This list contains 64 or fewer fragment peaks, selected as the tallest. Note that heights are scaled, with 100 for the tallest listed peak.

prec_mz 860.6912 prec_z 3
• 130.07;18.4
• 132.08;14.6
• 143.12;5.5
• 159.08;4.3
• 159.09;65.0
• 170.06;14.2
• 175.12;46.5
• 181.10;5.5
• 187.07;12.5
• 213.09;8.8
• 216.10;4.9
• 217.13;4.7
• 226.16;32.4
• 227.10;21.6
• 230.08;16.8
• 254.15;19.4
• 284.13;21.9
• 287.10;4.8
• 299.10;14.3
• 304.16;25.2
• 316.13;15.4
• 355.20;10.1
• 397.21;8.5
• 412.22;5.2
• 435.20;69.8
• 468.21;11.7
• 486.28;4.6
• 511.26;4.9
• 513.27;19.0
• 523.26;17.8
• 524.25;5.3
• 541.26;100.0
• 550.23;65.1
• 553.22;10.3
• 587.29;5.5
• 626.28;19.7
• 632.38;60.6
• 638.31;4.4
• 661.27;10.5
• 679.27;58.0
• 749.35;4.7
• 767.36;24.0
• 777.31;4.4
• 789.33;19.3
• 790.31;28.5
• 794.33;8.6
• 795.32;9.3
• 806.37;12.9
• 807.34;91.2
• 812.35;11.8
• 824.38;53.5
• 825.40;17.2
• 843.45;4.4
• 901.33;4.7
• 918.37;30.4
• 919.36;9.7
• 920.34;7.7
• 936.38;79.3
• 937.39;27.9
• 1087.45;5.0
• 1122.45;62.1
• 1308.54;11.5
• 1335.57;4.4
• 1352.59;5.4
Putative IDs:
#1 [+42.0106]-M[+15.9949]GLTGEPEGLNDGEWEQEDMER (confidence 0.90)
Modified residues: acetylation on the N-terminus and oxidation on M1
Molecular formula: C105H158N28O44S2
Calculated monoisotopic mass: 2579.0428 Da
Cleavages seen: 8 of 21
Observed mass: 2579.052 Da
Assigned peaks:
ion	m/z
y6	807.34
y7	936.38
y3	435.20
y4	550.23
imm(W)	159.09
y8	1122.45
y5	679.27
y1	175.12
y7-H2O	918.37
y6-NH3	790.31
y2	304.16
int GEP	284.13
int EP	227.10
int PEGLND	626.28
y6-H2O	789.33
int ND	230.08
int EW	316.13
int GE	187.07
y5-H2O	661.27
y8-NH3++	553.22
y7-NH3	919.36
b4-CH4SO	397.21
int PEGLN	511.26
int NDG	287.10
int TG	159.08

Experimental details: The sample originates from Homo sapiens. Protease for the digest: trypsin. These are HCD spectra.